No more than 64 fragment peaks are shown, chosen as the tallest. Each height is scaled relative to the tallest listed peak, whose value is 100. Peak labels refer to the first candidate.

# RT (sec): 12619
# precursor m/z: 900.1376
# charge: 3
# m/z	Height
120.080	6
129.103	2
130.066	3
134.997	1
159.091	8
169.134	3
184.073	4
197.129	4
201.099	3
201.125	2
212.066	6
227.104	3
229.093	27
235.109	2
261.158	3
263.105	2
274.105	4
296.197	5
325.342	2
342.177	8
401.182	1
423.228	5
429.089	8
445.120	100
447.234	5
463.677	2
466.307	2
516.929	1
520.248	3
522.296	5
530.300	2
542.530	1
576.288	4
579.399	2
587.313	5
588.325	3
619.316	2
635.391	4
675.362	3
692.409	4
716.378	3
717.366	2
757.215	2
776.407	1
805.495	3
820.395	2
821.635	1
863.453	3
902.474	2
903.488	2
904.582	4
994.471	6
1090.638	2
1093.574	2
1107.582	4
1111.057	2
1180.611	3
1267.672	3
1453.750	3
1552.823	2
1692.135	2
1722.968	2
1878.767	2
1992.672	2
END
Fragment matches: 261.158 is y2 +NK; 447.234 is y3 +W; 576.288 is y4 +E; 776.407 is y6 +TV; 994.471 is y8 +MS; 229.093 is b2 +NN; 342.177 is b3 +I; 863.453 is b8; 129.103 is y1-18; 212.066 is b2-17; 201.099 is a2; 296.197 is internal PVV; 423.228 is internal PEPV; 466.307 is internal PVVIG; 522.296 is internal PEPVV; 159.091 is immonium W
Call: NNIPEPVVIGIVWSSVMSTVEWNK
Confidence: strong
Chemical formula: C123H192N30O36S; Intensity explained: 29%; Protein match: eIF5-mimic protein 2 (BZW1, Q7L1Q6); Residues: 285-308; Measured neutral mass: 2697.391 Da

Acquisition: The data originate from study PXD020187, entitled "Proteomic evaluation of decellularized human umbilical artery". Species of origin: Homo sapiens. Experimental condition: material: umbilical artery; treatment: native (not decellularized). Digestion of the proteins employed trypsin. MS instrument: LTQ | fragmentation: HCD.